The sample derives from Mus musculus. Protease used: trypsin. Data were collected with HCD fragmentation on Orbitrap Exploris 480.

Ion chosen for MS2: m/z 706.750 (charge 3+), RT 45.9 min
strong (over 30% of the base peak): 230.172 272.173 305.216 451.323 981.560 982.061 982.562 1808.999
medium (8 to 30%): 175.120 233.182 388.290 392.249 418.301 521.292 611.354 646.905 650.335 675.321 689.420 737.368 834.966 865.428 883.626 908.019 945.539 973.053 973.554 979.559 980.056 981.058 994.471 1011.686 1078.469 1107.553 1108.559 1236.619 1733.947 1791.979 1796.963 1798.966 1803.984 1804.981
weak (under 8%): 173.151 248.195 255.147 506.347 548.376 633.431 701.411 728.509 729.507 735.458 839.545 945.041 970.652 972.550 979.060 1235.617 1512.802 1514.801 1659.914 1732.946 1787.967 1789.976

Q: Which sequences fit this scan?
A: {"[TMTpro]-SEESQEIQK[TMTpro]K[TMTpro]": 0.99}

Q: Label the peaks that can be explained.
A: 305.216 intact tag, 392.249 b1, 451.323 y1, 506.347 y3^2, 521.292 b2, 650.335 b3, 737.368 b4, 865.428 b5, 883.626 y2, 994.471 b6, 1011.686 y3, 1107.553 b7, 1108.559 b7 M+1, 1235.617 b8

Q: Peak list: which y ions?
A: y1, y2 and y3.

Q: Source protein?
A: Rho-associated protein kinase 2 (Rock2, P70336), residues 439 to 448.

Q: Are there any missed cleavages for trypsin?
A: 1 skipped, after K9.